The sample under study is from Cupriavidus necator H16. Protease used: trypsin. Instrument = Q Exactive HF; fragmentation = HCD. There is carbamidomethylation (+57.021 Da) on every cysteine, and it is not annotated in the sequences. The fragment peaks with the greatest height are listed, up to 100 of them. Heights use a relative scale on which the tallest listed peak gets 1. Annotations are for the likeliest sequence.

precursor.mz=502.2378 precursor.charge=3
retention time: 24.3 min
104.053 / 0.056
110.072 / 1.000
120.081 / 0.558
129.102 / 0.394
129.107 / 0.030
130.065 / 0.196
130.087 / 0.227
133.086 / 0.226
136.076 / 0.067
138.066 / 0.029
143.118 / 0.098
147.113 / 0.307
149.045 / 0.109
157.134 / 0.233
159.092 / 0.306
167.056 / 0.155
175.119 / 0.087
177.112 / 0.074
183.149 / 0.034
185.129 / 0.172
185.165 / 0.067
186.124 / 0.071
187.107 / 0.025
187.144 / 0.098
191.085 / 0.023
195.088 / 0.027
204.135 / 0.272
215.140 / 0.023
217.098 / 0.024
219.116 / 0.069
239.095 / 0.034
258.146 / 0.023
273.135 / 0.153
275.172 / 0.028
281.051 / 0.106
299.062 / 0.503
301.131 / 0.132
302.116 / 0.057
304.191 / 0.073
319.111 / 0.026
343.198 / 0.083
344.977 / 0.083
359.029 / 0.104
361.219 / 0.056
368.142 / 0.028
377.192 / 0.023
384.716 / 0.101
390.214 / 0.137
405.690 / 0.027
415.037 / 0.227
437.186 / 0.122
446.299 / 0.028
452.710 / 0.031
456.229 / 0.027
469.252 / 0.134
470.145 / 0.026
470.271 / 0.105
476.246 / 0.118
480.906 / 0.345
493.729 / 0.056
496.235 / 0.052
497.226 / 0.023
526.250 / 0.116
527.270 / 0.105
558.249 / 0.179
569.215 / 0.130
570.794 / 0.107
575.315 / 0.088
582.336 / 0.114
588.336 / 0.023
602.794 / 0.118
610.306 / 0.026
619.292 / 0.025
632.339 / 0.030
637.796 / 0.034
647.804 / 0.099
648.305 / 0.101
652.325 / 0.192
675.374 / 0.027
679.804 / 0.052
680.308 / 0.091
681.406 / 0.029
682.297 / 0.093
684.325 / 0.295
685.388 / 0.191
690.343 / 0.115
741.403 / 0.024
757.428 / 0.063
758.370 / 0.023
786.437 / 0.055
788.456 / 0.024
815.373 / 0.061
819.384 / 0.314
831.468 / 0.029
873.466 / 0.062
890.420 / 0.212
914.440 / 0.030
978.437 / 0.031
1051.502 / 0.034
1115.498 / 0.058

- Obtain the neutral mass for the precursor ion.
  First m/z − 1.00728, then × 3: 1503.692 Da.

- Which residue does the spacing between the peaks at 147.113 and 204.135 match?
  gap=57.022; residue=glycine (G); residue mass=57.021

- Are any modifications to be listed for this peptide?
  Yes. Modification(s): oxidation on M6.

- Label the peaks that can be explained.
  y(1) (147.11), y(2) (204.14), y(3) (390.21), y(5) (632.34), y(8)++ (496.24), y(10)++ (602.79), y(11)++ (684.33), b(2) (301.13), b(7)++ (437.19), b(8)++ (493.73), b(9) (1115.50), b(9)++ (558.25), b(11)++ (679.80), y(1)-H2O (129.10), y(1)-NH3 (130.09), y(2)-H2O (186.12), y(2)-NH3 (187.11), y(10)-CH4SO++ (570.79), y(11)-CH4SO++ (652.33), b(4)-NH3 (497.23), b(9)-CH4SO (1051.50), a(2) (273.14), p-CH4SO+++ (480.91), int. YGR (377.19), imm(M) (104.05), imm(H) (110.07), imm(Y) (136.08), imm(W) (159.09)

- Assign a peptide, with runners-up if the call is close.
  HYGRPM(ox)DIEWGK (0.99)

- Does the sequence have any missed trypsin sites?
  The peptide contains none.